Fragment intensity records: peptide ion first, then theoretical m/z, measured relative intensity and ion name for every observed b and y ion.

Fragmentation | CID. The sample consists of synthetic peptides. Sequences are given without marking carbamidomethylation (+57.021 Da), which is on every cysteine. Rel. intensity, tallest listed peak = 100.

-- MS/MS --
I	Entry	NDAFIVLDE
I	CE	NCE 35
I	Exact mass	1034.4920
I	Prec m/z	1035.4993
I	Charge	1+
301.114   8% [b3],
376.171   4% [y3],
448.183   18% [b4],
475.240   6% [y4],
561.267   47% [b5],
588.324   19% [y5],
660.335   97% [b6],
735.392   10% [y6],
773.419   78% [b7],
806.429   7% [y7],
888.446   100% [b8],
921.456   3% [y8]

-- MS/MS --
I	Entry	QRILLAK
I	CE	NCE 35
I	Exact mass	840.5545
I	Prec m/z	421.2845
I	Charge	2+
147.113   21% [y1],
218.150   21% [y2],
285.167   4% [b2],
312.713   4% [b5²⁺],
331.234   9% [y3],
348.232   4% [b6²⁺],
398.251   4% [b3],
444.318   4% [y4],
511.335   19% [b4],
557.402   6% [y5],
624.419   58% [b5],
695.456   100% [b6],
713.503   15% [y6]

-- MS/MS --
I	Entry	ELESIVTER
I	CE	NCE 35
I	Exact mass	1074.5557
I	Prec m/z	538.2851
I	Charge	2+
175.119   2% [y1],
243.134   4% [b2],
304.162   9% [y2],
372.177   3% [b3],
405.209   66% [y3],
417.222   3% [y7²⁺],
459.209   1% [b4],
504.278   100% [y4],
572.293   6% [b5],
617.362   17% [y5],
671.361   4% [b6],
704.394   24% [y6],
833.436   14% [y7]

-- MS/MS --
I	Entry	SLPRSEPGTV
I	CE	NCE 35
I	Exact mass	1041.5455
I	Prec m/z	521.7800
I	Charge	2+
201.123   12% [b2],
219.134   2% [y2],
373.208   39% [y4],
384.206   2% [b7²⁺],
412.717   19% [b8²⁺],
421.722   100% [y8²⁺],
454.277   22% [b4],
463.241   64% [b9²⁺],
478.264   5% [y9²⁺],
502.251   5% [y5],
589.283   3% [y6],
670.352   58% [b6],
745.384   3% [y7],
767.405   3% [b7],
824.426   7% [b8],
842.437   54% [y8],
925.474   5% [b9]

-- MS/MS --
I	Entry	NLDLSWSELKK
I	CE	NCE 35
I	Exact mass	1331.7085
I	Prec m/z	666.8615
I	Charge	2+
228.134   28% [b2],
275.208   5% [y2],
343.161   32% [b3],
388.292   7% [y3],
395.727   1% [y6²⁺],
439.243   3% [y7²⁺],
456.245   10% [b4],
495.785   8% [y8²⁺],
517.334   8% [y4],
543.277   8% [b5],
553.298   54% [y9²⁺],
604.366   30% [y5],
609.840   24% [y10²⁺],
729.357   3% [b6],
790.446   39% [y6],
816.389   2% [b7],
877.478   100% [y7],
945.431   5% [b8],
990.562   59% [y8],
1058.515   7% [b9],
1105.589   92% [y9],
1186.610   4% [b10]

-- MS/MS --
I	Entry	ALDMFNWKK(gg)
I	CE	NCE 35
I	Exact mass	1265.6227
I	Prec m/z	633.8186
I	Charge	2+
185.128   6% [b2],
261.156   41% [y1],
300.155   53% [b3],
389.251   30% [y2],
418.724   7% [y5²⁺],
431.196   11% [b4],
484.245   9% [y6²⁺],
503.744   4% [b8²⁺],
541.758   60% [y7²⁺],
575.330   61% [y3],
578.264   24% [b5],
598.300   17% [y8²⁺],
689.373   100% [y4],
692.307   18% [b6],
836.441   100% [y5],
878.387   17% [b7],
967.482   29% [y6],
1006.482   17% [b8],
1082.509   41% [y7]

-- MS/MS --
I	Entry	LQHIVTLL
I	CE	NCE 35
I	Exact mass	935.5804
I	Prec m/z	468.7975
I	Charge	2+
242.150   2% [b2],
245.186   27% [y2],
296.184   2% [b5²⁺],
346.234   29% [y3],
379.209   7% [b3],
403.250   100% [b7²⁺],
412.255   2% [y7²⁺],
445.302   24% [y4],
492.293   16% [b4],
558.386   3% [y5],
591.361   64% [b5],
692.409   58% [b6],
695.445   3% [y6],
805.493   81% [b7],
823.504   2% [y7]

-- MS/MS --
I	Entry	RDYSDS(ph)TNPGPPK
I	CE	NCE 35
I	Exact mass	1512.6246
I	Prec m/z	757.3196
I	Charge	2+
244.166   6% [y2],
272.135   12% [b2],
341.218   32% [y3],
355.695   2% [y7²⁺],
398.240   4% [y4],
402.632   10% [b6²⁺],
435.199   5% [b3],
453.155   2% [b7²⁺],
495.293   100% [y5],
496.708   12% [y9²⁺],
510.177   1% [b8²⁺],
522.231   6% [b4],
540.224   3% [y10²⁺],
587.214   7% [b10²⁺],
609.336   8% [y6],
621.756   1% [y11²⁺],
635.740   8% [b11²⁺],
637.258   59% [b5],
679.269   2% [y12²⁺],
684.267   7% [b12²⁺],
710.383   34% [y7],
804.256   2% [b6],
877.382   32% [y8],
905.304   2% [b7],
992.408   3% [y9],
1019.347   52% [b8],
1079.441   4% [y10],
1116.399   1% [b9],
1173.421   20% [b10],
1242.504   9% [y11],
1270.474   1% [b11],
1357.531   2% [y12]